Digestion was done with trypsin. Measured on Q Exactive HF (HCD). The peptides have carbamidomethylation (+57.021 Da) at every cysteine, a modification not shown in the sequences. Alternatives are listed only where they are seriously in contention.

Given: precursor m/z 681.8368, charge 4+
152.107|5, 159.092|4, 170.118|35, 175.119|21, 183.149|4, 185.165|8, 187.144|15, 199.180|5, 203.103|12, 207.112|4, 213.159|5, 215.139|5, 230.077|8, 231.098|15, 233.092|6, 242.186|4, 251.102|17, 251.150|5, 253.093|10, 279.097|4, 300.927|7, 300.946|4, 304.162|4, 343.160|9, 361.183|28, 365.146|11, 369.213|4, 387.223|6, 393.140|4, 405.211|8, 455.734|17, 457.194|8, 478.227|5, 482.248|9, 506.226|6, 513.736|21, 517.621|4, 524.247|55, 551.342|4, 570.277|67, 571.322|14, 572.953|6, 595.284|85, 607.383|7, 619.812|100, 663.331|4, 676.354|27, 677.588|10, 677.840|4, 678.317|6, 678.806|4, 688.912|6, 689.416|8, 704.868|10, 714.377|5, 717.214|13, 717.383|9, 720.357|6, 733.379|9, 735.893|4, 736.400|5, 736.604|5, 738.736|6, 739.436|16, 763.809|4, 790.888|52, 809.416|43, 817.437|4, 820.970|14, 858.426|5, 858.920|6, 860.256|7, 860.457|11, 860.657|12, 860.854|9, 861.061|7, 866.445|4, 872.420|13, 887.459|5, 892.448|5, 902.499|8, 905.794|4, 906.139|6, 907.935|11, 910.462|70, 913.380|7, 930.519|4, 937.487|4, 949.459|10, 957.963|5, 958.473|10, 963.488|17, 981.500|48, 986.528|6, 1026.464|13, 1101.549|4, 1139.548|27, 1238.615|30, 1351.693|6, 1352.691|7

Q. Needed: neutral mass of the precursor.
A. A neutral mass of 2723.318 Da follows from (m/z − 1.00728) × 4.

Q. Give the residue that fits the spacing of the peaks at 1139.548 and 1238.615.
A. A gap of 99.067 fits valine (V), residue mass 99.068.

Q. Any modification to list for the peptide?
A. Modified: yes (hydroxyisobutyrylation on K18).

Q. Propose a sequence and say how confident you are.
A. HDYRPEDLIVIGGDYATK[hydroxyisobutyryl]AYGER
Confidence: 90%
Alternatives: none close

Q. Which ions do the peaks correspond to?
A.
m/z 175.119: y1 +R
m/z 304.162: y2 +E
m/z 361.183: y3 +G
m/z 524.247: y4 +Y
m/z 595.284: y5 +A
m/z 809.416: y6 +K[hydroxyisobutyryl]
m/z 405.211: y6^2
m/z 910.462: y7 +T
m/z 455.734: y7^2
m/z 981.500: y8 +A
m/z 253.093: b2 +HD
m/z 913.380: b7
m/z 457.194: b7^2
m/z 1026.464: b8 +L
m/z 513.736: b8^2
m/z 1139.548: b9 +I
m/z 570.277: b9^2
m/z 1238.615: b10 +V
m/z 619.812: b10^2
m/z 1351.693: b11 +I
m/z 676.354: b11^2
m/z 704.868: b12^2 +G
m/z 733.379: b13^2 +G
m/z 790.888: b14^2 +D
m/z 872.420: b15^2 +Y
m/z 907.935: b16^2 +A
m/z 892.448: y7-H2O
m/z 963.488: y8-H2O
m/z 482.248: y8-H2O^2
m/z 678.317: y12-H2O^2
m/z 678.806: y12-NH3^2
m/z 949.459: b17-H2O^2
m/z 185.165: internal IV-CO
m/z 213.159: internal IV
m/z 230.077: internal GGD
m/z 251.102: internal DY-CO
m/z 279.097: internal DY
m/z 343.160: internal IGGD
m/z 369.213: internal ATK[hydroxyisobutyryl]-H2O
m/z 387.223: internal ATK[hydroxyisobutyryl]
m/z 393.140: internal GGDY
m/z 1352.691: b11 iso1

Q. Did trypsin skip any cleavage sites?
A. There are none.

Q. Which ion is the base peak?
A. You are looking at b10^2 at m/z 619.812, which corresponds to the first 10 residues (HDYRPEDLIV), charge 2+.